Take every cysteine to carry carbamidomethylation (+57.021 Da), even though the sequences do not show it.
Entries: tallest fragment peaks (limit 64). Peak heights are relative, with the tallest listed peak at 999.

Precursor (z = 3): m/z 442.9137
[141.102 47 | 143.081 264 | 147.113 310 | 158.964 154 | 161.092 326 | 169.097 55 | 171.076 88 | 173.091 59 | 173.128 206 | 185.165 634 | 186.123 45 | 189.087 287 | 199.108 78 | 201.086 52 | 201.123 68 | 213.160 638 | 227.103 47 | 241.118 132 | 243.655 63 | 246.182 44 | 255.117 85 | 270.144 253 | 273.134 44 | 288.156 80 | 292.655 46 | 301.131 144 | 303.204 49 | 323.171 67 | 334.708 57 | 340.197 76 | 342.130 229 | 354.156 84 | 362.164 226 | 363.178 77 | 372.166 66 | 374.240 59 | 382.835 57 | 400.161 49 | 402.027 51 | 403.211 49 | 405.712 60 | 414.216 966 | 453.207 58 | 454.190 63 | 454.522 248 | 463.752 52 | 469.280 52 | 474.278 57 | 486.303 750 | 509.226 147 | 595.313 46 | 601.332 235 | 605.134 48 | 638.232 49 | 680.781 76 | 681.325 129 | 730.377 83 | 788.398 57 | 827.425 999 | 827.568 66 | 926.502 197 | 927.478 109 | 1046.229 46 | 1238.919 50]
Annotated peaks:
147.11  y1
486.30  y4
243.66  y4++
601.33  y5
730.38  y6
827.43  y7
414.22  y7++
926.50  y8
463.75  y8++
189.09  b2
288.16  b3
469.28  y4-NH3
292.66  y5-NH3++
171.08  b2-H2O
270.14  b3-H2O
161.09  a2
173.13  int(TV-CO)
185.17  int(VI-CO)
199.11  int(PE-CO)
201.12  int(TV)
213.16  int(VI)
227.10  int(PE)
340.20  int(PNK)
342.13  int(PED)
681.33  int(PEDPNK)
Proposed sequence: STVIVPEDPNKK
Confidence in the match: almost certain, 99%
Molecular formula: C58H99N15O20; Mass error: +0.1 ppm; Bonds covered: 8 of 11; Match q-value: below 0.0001; Organism: Bdellovibrio bacteriovorus; Neutral mass: 1325.719 Da; Residues whose order the peaks leave open: S1-T2, P9-K11

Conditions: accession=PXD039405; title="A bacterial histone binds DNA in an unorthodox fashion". Recorded for this sample: organism: Bdellovibrio bacteriovorus; material: cells; extract: whole cell extract; method: Q Exactive, HCD, 120 min gradient. The proteins were cleaved with trypsin. Precursors were fragmented using HCD.